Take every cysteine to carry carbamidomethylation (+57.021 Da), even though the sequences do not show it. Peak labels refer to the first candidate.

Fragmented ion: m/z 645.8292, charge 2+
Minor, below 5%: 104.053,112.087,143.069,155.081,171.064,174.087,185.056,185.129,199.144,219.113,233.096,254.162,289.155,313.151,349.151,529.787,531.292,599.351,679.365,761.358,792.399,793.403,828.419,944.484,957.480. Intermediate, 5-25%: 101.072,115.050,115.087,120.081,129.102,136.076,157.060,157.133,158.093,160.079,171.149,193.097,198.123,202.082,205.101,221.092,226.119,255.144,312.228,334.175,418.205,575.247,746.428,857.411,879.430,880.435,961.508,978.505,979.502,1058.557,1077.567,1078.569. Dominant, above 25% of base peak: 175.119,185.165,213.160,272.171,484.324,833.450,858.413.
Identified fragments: 175.119: y(1)+; 484.324: y(4)+; 833.450: y(7)+; 120.081: immonium F; 1058.557: y(9)+; 961.508: y(8)+; 205.101: a(2)+; 575.247: int PQSFD; 101.072: immonium Q; 158.093: y(1)-NH3+; 233.096: b(2)+; 529.787: y(9)++; 313.151: int PQS; 944.484: y(8)-NH3+; 599.351: y(5)+; 112.087: immonium R-NH3; 104.053: immonium M
Peptide candidates:
  MTPQSFDPVLR | confident, 99%
Modifications: none
Elemental formula: C57H91N15O17S
Explained intensity: 28%
Measured neutral mass: 1289.644 Da
Residues the ladder does not order: M1-T2, S5-F6, P8-L10

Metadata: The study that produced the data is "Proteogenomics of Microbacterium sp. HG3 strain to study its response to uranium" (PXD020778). Biological source: Microbacterium sp. Protein digestion was performed with trypsin. Acquired on Q Exactive HF.